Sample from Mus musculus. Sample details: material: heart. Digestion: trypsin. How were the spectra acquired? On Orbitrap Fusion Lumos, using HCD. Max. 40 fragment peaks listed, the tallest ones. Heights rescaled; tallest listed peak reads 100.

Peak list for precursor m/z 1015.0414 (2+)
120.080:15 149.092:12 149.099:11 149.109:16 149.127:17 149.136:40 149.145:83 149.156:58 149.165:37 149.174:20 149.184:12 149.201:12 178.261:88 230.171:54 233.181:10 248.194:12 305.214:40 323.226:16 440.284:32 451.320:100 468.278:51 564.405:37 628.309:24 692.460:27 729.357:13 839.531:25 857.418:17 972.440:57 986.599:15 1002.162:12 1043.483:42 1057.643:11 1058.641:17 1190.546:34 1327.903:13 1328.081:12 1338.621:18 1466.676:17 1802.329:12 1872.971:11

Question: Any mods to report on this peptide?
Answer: Yes, namely a TMTpro tag on the N-terminus, carbamidomethylation on C2 and a TMTpro tag on K11.

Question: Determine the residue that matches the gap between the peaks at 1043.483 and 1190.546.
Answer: Observed difference: 147.063. Matching residue: phenylalanine (F). Residue mass: 147.068.

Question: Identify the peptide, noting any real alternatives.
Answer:
1. (tmtpro)-YC(cam)TQDAFFQIK(tmtpro), 0.99

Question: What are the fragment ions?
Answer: 120.08 (F immonium), 305.21 (intact tag), 440.28 (a1), 451.32 (y1), 468.28 (b1), 564.41 (y2), 628.31 (b2), 692.46 (y3), 729.36 (b3), 839.53 (y4), 857.42 (b4), 972.44 (b5), 986.60 (y5), 1043.48 (b6), 1057.64 (y6), 1190.55 (b7)

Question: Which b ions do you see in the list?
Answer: b1, b2, b3, b4, b5, b6 and b7.